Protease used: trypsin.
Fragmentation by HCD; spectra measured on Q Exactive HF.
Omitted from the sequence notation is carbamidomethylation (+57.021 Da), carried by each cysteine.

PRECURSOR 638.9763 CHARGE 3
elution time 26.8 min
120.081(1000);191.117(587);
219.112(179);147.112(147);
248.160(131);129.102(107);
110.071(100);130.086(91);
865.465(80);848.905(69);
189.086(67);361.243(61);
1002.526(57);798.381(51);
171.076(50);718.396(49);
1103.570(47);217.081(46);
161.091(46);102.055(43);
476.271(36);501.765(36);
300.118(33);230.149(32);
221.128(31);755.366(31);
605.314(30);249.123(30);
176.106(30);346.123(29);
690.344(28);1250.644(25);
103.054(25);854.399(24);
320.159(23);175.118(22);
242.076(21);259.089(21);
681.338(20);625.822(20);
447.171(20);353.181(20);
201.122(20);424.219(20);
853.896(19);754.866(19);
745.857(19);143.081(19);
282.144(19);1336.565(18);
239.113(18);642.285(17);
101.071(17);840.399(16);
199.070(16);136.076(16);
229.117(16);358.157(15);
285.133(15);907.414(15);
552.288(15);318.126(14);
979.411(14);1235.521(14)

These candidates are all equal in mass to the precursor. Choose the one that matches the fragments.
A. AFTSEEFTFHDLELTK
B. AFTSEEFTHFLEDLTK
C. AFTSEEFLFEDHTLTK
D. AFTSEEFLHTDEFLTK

B
b and y ions matched to peaks: 16 for A, 19 for B, 13 for C and 13 for D.

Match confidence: near certain, 99%
Assigned peaks: 102.055 imm(E), 110.071 imm(H), 120.081 imm(F), 129.102 y1-H2O, 130.086 y1-NH3, 147.112 y1, 161.091 int(TS-CO), 171.076 int(TS-H2O), 189.086 int(TS), 191.117 a2, 199.070 int(SE-H2O), 201.122 int(DL-CO), 217.081 int(SE), 219.112 b2, 221.128 int(FT-CO), 229.117 int(DL), 230.149 y2-H2O, 239.113 int(TH), 248.160 y2, 249.123 int(FT), 259.089 int(EE), 285.133 int(HF), 300.118 int(TSE-H2O), 318.126 int(TSE), 320.159 b3, 346.123 int(SEE), 358.157 int(LED), 361.243 y3, 447.171 int(TSEE), 476.271 y4, 501.765 y8 2+, 552.288 y9 2+, 605.314 y5, 625.822 y10 2+, 681.338 y11-H2O 2+, 690.344 y11 2+, 718.396 y6, 745.857 y12-H2O 2+, 754.866 y12 2+, 755.366 y12 2+ isotope, 798.381 y13 2+, 840.399 y14-NH3 2+, 848.905 y14 2+, 865.465 y7, 1002.526 y8, 1103.570 y9, 1250.644 y10